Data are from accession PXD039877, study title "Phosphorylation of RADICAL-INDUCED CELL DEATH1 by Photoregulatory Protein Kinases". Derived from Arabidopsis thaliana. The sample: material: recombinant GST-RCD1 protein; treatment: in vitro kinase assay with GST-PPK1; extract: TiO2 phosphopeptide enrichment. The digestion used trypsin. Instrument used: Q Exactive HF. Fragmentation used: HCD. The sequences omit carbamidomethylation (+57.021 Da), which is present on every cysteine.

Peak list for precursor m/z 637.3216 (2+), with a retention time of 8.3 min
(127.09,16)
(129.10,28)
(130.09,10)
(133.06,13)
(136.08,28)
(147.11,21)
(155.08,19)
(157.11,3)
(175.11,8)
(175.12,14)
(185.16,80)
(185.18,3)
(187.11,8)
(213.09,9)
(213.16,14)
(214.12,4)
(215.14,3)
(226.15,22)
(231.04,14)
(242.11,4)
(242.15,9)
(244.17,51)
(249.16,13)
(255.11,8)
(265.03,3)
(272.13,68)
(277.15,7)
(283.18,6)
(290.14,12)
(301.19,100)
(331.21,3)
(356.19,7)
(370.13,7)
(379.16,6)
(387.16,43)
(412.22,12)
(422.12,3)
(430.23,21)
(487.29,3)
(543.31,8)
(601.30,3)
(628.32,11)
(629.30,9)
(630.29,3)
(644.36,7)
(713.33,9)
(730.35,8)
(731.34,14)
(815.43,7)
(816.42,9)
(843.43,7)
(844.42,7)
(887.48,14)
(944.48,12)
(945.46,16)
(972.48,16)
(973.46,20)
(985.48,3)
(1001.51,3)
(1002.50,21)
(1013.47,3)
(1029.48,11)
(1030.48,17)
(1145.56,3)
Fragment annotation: 147.11 is y1, 244.17 is y2, 301.19 is y3, 430.23 is y4, 543.31 is y5, 644.36 is y6, 887.48 is y9, 1002.50 is y10, 272.13 is b2, 387.16 is b3, 630.29 is b6, 731.34 is b7, 844.42 is b8, 973.46 is b9, 1030.48 is b10, 129.10 is y1-H2O, 130.09 is y1-NH3, 226.15 is y2-H2O, 283.18 is y3-H2O, 412.22 is y4-H2O, 985.48 is y10-NH3, 255.11 is b2-NH3, 370.13 is b3-NH3, 713.33 is b7-H2O, 1013.47 is b10-NH3, 816.42 is a8, 945.46 is a9, 628.32 is precursor-H2O(2+), 127.09 is internal GP-CO, 155.08 is internal GP, 215.14 is internal TL
Best hit: RDN(+0.98)SGVTLEGPK, high, 99%
PTMs: deamidation on N3
Mass error: -1.8 ppm
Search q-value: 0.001